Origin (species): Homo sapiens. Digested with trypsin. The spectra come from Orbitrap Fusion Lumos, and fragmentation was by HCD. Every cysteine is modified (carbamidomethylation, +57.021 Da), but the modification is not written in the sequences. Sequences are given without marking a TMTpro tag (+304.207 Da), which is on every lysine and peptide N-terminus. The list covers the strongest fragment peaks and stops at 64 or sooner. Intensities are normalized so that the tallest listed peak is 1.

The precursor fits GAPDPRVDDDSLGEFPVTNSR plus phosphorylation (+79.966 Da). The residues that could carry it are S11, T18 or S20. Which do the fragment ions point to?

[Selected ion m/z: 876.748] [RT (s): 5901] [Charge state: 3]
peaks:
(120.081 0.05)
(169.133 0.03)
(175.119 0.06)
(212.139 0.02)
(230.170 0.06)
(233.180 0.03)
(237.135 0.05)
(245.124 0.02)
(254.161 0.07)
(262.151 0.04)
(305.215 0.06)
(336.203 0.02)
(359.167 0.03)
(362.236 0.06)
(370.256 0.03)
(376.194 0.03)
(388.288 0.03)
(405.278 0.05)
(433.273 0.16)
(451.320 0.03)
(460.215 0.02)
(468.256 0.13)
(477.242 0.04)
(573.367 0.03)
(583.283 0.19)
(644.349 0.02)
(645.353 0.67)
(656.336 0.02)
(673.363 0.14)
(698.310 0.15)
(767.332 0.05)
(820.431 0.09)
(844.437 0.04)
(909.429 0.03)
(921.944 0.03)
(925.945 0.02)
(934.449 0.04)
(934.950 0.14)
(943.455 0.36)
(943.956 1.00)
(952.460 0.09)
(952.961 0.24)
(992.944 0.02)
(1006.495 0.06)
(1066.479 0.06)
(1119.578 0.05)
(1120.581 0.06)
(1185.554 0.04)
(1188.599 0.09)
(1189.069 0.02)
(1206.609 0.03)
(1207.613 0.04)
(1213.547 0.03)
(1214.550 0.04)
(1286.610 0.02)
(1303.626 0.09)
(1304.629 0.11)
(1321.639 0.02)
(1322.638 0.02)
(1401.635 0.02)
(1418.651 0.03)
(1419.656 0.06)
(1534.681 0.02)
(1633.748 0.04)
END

When tested against y_6 at 673.363, y_7 at 820.431 and y_9 at 1006.495, the placement at S11 holds and the placement at T18 does not. Placement on S11 fits y_6 at 673.363, y_7 at 820.431 and y_9 at 1006.495; placement on S20 does not. So it is S11: GAPDPRVDDDS[+79.9663]LGEFPVTNSR.

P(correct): 99%
Fragment matches: b_4 at 645.35; y_17-H3PO4++ at 943.46; internal PRVDD at 583.28; b_2 at 433.27; internal PRVDDD at 698.31; y_6 at 673.36; internal DPRV at 468.26; y_12-H3PO4 isotope at 1304.63; y_11-H3PO4 at 1188.60; y_12-H3PO4 at 1303.63; y_7 at 820.43; internal PR at 254.16; y_9 at 1006.50; b_1 at 362.24; y_1 at 175.12; whole tag at 305.22; y_10 isotope at 1120.58; y_10 at 1119.58; a_2 at 405.28; immonium F at 120.08; y_4 at 477.24; y_2 at 262.15; y_13-H3PO4 at 1418.65; y_3 at 376.19; y_3-NH3 at 359.17; y_6-NH3 at 656.34; y_4-NH3 at 460.22; y_2-NH3 at 245.12